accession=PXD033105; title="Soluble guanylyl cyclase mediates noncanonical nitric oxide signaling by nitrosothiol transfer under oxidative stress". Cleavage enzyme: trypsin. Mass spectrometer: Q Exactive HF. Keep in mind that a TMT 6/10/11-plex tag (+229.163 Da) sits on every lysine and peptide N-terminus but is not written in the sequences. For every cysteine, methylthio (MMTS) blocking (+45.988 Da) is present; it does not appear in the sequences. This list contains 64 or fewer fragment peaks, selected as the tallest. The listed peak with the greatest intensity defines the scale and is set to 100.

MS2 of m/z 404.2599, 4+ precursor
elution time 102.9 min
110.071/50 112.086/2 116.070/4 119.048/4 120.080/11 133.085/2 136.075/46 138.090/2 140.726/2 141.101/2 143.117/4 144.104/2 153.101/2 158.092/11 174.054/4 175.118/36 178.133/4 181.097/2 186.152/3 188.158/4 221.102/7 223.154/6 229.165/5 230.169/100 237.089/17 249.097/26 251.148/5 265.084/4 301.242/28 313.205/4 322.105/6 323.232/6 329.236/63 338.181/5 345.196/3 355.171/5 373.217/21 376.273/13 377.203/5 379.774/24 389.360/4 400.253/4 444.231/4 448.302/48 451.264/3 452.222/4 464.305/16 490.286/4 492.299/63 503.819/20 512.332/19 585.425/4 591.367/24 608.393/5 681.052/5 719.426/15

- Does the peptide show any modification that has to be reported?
  No modification to report.

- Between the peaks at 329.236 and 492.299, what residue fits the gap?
  The interval measures 163.063 and matches tyrosine (Y), residue mass 163.063.

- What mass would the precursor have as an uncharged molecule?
  1613.010 Da = 4 × (m/z − 1.00728).

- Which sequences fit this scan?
  1) VYVQHLLKR: 99%

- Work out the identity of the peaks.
  immonium H	110.071
immonium R-NH3	112.086
immonium Y	136.075
y1-NH3	158.092
y1	175.118
int HL-CO	223.154
intact tag	230.169
int HL	251.148
a1	301.242
y3^2	323.232
b1	329.236
y4^2	379.774
y5^2	448.302
a2	464.305
b2	492.299
y6-NH3^2	503.819
y6^2	512.332
b3	591.367
b4	719.426

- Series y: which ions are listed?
  y1, y3, y4, y5 and y6.

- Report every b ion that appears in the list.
  b1, b2, b3 and b4.